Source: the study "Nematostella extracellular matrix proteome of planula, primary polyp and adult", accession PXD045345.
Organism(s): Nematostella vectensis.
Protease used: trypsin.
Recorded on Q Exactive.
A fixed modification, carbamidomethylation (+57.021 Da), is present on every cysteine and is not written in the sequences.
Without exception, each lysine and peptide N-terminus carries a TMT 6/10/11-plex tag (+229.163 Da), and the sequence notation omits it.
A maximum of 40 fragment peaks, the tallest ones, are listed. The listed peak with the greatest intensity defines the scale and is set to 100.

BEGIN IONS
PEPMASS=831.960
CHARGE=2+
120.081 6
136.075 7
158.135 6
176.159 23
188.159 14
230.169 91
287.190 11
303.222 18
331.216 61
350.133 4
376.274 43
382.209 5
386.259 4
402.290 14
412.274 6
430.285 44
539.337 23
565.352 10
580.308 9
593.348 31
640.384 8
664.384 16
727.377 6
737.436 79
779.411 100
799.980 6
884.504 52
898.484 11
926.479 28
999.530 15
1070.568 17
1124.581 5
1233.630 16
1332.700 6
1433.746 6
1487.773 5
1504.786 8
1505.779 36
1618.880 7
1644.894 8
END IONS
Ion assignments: imm F at 120.081 | imm Y at 136.075 | cleaved tag at 230.169 | a1+ at 303.222 | b1+ at 331.216 | int. YAD at 350.133 | y1+ at 376.274 | a2+ at 402.290 | b2-H2O+ at 412.274 | b2+ at 430.285 | y2+ at 539.337 | a3+ at 565.352 | b3+ at 593.348 | y3+ at 640.384 | b4+ at 664.384 | y4+ at 737.436 | b5+ at 779.411 | y5+ at 884.504 | a6+ at 898.484 | b6+ at 926.479 | y6+ at 999.530 | y7+ at 1070.568 | b8+ at 1124.581 | y8+ at 1233.630 | y9+ at 1332.700
Ranked matches:
1) TVYADFPTYK, confident
PTMs: only the fixed ones
Calculated mass: 1661.9071 Da
Share of listed intensity explained: 82%
Bond coverage: 9 of 9
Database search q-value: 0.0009
Source protein: Peptidase C1A papain C-terminal domain-containing protein (NEMVEDRAFT_v1g191860, A7SNX0)
Organism: Nematostella vectensis
Precursor neutral mass: 1661.905 Da
Order not fixed by the main ion series: none